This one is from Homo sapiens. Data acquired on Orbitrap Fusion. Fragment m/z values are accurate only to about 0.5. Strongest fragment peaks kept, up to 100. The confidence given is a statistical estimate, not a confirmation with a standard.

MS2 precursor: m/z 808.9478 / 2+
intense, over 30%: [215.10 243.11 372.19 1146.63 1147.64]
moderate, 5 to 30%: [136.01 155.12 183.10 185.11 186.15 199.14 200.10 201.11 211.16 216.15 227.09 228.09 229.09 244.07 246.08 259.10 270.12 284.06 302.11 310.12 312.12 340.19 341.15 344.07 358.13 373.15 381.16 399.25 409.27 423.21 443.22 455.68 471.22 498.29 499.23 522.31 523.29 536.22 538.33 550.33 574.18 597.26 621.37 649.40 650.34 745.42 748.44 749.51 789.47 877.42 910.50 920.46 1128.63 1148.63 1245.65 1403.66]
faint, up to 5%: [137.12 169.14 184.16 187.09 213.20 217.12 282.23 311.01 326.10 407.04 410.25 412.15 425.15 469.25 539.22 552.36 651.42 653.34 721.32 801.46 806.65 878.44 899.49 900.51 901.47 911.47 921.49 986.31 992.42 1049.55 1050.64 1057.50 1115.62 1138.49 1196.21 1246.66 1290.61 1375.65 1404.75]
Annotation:
155.12 → y1 +K[Label:13C(6)15N(2)]
270.12 → y2 +D
399.25 → y3 +E
498.29 → y4 +V
597.26 → y5 +V
920.46 → y8 +LPL
1049.55 → y9 +E
1146.63 → y10 +P
1245.65 → y11 +V
243.11 → b2 +IE
372.19 → b3 +E
471.22 → b4 +V
381.16 → y3-18
789.47 → y7-18
1128.63 → y10-18
550.33 → b5-18
215.10 → a2
443.22 → a4
373.15 → b3+i
499.23 → y4+i
921.49 → y8+i
1147.64 → y10+i
1246.66 → y11+i
Matches:
1) IEEVPELPLVVEDK[Label:13C(6)15N(2)] [99%]
Mods: a heavy SILAC label on K14; Calculated mass: 1615.8800 Da; Precursor error: +0.6 ppm; Matched intensity: 48%; Cleavages seen: 10 of 13; Protein match: Large ribosomal subunit protein uL4 (RPL4, P36578); Residues: 144-157; Taxon: Homo sapiens; Precursor neutral mass: 1615.881 Da